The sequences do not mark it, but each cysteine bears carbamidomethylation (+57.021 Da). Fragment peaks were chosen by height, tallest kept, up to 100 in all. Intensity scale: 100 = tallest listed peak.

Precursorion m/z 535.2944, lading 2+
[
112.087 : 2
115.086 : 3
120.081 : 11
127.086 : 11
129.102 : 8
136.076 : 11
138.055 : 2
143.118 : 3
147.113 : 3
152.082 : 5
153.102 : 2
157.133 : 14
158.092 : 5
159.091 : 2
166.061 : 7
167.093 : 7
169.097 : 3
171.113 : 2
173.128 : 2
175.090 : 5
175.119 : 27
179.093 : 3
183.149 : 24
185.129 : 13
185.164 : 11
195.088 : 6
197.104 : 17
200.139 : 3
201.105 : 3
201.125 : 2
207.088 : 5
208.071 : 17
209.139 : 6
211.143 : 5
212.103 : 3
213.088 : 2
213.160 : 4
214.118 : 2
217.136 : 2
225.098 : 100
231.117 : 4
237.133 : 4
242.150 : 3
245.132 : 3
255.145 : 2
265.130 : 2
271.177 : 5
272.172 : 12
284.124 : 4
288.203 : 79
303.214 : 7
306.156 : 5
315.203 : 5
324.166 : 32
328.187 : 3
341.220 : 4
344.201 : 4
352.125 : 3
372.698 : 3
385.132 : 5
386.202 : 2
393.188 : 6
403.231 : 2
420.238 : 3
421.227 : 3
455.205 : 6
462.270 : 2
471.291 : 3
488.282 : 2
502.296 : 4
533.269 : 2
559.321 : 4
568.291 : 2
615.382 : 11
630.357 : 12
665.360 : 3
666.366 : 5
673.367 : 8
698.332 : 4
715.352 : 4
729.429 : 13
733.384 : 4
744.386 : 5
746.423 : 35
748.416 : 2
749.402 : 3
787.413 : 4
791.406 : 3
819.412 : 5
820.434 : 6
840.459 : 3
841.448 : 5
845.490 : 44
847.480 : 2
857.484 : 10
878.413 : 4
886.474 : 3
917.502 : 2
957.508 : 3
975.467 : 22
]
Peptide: SHVMLVDLR
Chance of being right: 99%
PTMs: none
Theoretical neutral mass: 1068.5750 Da
Explained intensity: 52%
Backbone bonds with an ion: 7 of 8
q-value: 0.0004
Protein: Serine hydroxymethyltransferase (glyA, Q1LJX3)
Position in protein: 407-415
Species: Cupriavidus metallidurans
Measured neutral mass: 1068.574 Da
Cleavage: one end was not made by the enzyme
Interpreted peaks: 112.087 immonium R-NH3; 158.092 y1-NH3; 175.119 y1; 185.164 LV-CO internal; 197.104 a2; 207.088 b2-H2O; 209.139 HV-CO internal; 213.160 LV internal; 217.136 ML-CO internal; 225.098 b2; 231.117 VM internal; 237.133 HV internal; 245.132 ML internal; 271.177 y2-NH3; 288.203 y2; 306.156 b3-H2O; 324.166 b3; 328.187 LVD internal; 344.201 VML internal; 386.202 y3-NH3; 403.231 y3; 455.205 b4; 502.296 y4; 568.291 b5; 615.382 y5; 746.423 y6; 845.490 y7

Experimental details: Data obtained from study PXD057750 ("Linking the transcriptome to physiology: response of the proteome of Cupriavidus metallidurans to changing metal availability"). Sampled organism(s): Cupriavidus metallidurans CH34. The proteins were cleaved with trypsin. The peptide ions were fragmented by HCD; the mass spectrometer was Orbitrap Exploris 480.